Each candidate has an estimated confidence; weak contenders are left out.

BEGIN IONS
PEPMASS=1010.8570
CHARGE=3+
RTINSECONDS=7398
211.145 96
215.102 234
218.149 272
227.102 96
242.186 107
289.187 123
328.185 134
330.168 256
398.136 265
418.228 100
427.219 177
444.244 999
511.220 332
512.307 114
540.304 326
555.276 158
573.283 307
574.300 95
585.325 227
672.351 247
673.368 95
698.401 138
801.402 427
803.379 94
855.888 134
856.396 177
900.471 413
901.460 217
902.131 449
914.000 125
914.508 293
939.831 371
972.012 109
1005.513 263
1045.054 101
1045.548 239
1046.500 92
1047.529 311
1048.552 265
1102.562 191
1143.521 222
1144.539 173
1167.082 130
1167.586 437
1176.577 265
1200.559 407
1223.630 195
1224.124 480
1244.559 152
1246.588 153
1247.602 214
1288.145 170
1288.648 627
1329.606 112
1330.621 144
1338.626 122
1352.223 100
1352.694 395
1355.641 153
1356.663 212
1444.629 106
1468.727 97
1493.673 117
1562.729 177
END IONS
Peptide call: DVIKEIEDFDGLEALRLEGNTVGVEAAK
ID confidence: 90%
Other possibilities: n/a
Calculated mass: 3029.5557 Da; Error: -2.2 ppm; Explained intensity: 22%; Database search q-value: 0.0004; Observed mass: 3029.549 Da; Stretches of unproven order: D1-V2, F9-D10, G11-V24, A27-K28
Annotation: 215.102 = b2; 218.149 = y2; 289.187 = y3; 328.185 = b3; 418.228 = y4; 585.325 = b5; 698.401 = b6; 914.000 = y18^2; 1045.054 = y20^2; 1045.548 = y20^2+i; 1102.562 = y21^2; 1167.082 = y22^2; 1223.630 = y23^2; 1224.124 = y23^2+i; 1244.559 = b11-NH3; 1288.145 = y24^2; 1356.663 = b12-H2O
Likely interfering peptide: SLEPLPSSGPDFGALGEEAEFVEVEPEAK (3+, m/z 1010.81): 427.219 = b4; 444.244 = y4; 540.304 = b5; 573.283 = y5; 672.351 = y6; 801.402 = y7; 900.471 = y8; 1047.529 = y9; 1176.577 = y10; 1355.641 = b14; 1468.727 = b15; 1562.729 = y14

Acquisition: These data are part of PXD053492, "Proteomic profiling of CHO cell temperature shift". Species sampled: Cricetulus griseus. Experimental condition: strain: CHO-K1 (monoclonal antibody producing); material: cells; medium: SFM-II; treatment: 37 °C (no shift). Cleavage enzyme: trypsin. For these measurements the instrument was Orbitrap Eclipse and fragmentation was done by HCD.